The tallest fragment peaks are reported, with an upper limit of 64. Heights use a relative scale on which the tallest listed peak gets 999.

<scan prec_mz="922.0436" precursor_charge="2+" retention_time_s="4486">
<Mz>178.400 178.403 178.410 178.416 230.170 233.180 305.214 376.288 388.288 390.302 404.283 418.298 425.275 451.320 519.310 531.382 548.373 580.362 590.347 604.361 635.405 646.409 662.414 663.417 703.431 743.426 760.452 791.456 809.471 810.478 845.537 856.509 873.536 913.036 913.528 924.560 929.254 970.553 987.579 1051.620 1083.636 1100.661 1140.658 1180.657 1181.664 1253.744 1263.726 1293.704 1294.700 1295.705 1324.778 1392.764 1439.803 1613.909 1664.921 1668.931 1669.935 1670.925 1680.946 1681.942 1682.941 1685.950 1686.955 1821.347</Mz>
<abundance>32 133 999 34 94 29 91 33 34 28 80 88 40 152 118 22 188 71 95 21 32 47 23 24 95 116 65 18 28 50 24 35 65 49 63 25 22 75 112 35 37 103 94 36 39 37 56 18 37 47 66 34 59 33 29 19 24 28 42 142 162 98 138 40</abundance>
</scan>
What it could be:
1. (tmtpro)-VDALGLNIYEK(tmtpro), 99%
Modifications: a TMTpro tag on the N-terminus and a TMTpro tag on K11
Calculated mass: 1842.0748 Da
Precursor mass error: -1.2 ppm
Bonds covered: 10 of 10
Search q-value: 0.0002
Specificity: one end was not made by the enzyme
Fragment ions:
cleaved tag 305.214
a1 376.288
b1 404.283
y1 451.320
b2 519.310
y2 580.362
b3 590.347
b4 703.431
y3 743.426
b5 760.452
a6 845.537
y4 856.509
b6 873.536
prec-H2O^2 913.036
prec-NH3^2 913.528
y5 970.553
b7 987.579
y6 1083.636
b8 1100.661
y7 1140.658
y8 1253.744
b9 1263.726
y9 1324.778
b10 1392.764
y10 1439.803

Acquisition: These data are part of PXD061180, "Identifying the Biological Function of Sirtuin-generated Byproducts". The sample was sourced from Homo sapiens. Conditions of this sample: strain: HCT116; material: cell lysate; extract: soluble fraction after 48-58 °C heat gradient; multiplexed treatments: water control, O-acetyl-ADP-ribose, ADP-ribose, nicotinamide, NAD, AMP (1 mM each). Proteins were subjected to digestion with trypsin. The measurements used Orbitrap Fusion Lumos as the mass spectrometer and HCD for fragmentation.